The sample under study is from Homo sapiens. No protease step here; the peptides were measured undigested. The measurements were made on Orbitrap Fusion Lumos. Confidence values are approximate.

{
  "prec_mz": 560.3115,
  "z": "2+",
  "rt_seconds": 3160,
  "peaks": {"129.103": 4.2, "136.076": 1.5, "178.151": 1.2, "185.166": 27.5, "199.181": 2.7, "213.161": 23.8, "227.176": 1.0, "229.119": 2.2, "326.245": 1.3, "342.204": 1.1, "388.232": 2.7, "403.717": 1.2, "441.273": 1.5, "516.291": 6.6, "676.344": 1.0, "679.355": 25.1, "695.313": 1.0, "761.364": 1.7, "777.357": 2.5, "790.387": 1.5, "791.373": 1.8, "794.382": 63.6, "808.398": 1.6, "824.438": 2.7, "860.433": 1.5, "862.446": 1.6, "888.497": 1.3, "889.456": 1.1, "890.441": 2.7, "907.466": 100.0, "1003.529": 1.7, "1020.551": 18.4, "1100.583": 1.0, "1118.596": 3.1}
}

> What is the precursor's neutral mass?
Using (m/z − 1.00728) × 2, the mass is 1118.608 Da.

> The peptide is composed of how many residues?
The peptide has 9 residues.

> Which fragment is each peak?
907.466 = y7; 794.382 = y6; 185.166 = a2; 679.355 = y5; 213.161 = b2; 1020.551 = y8; 516.291 = y4; 199.181 = int. LI-CO; 388.232 = y3; 890.441 = y7-NH3; 777.357 = y6-NH3; 229.119 = int. ID; 1003.529 = y8-NH3; 136.076 = imm Y; 441.273 = b4; 888.497 = b7; 326.245 = b3; 342.204 = int. LID; 889.456 = y7-H2O; 227.176 = int. LI

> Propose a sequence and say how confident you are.
VLIDYQRNV (prob. 99%)

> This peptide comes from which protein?
Exportin-1 (XPO1, O14980), residues 784 to 792.